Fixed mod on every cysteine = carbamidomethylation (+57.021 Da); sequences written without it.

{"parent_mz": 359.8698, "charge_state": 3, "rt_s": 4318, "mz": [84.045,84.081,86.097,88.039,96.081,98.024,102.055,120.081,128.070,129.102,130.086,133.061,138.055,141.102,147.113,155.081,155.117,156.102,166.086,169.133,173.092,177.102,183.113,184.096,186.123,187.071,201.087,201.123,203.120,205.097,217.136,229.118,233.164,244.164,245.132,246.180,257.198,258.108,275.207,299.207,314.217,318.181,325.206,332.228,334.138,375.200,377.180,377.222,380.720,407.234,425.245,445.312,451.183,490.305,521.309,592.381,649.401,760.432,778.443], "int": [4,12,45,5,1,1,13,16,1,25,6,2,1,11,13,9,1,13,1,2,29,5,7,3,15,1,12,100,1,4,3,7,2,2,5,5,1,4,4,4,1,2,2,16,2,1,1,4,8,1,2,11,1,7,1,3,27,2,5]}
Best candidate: DIAEGFLGKK [firm]
Formula: C49H80N12O15
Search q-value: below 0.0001
Stretches of unproven order: D1-I2
Ions assigned: 84.045: Imm-E-H2O, 84.081: Imm-K-NH3, 86.097: Imm-L/I, 88.039: a1, 102.055: Imm-E, 120.081: Imm-F, 129.102: y1-H2O, 130.086: y1-NH3, 147.113: y1, 173.092: int. AE-CO, 177.102: int. GF-CO, 186.123: int. GK, 187.071: int. EG, 201.087: int. AE, 201.123: a2, 205.097: int. GF, 229.118: b2, 257.198: y2-H2O, 258.108: int. AEG, 275.207: y2, 299.207: int. LGK, 314.217: y3-H2O, 318.181: int. GFL, 325.206: y6 2+, 332.228: y3, 334.138: int. EGF, 375.200: int. GFLG, 380.720: y7-H2O 2+, 425.245: y8 2+, 445.312: y4, 592.381: y5, 649.401: y6, 760.432: y7-H2O, 778.443: y7

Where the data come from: Biological source: Mytilus edulis. Recorded for this sample: material: digestive gland mitochondria; extract: phosphoprotein enrichment; treatment: hypoxia-reoxygenation (10 min anoxia, 15 min reoxygenation). Digestion protease: trypsin. Instrument = Q Exactive.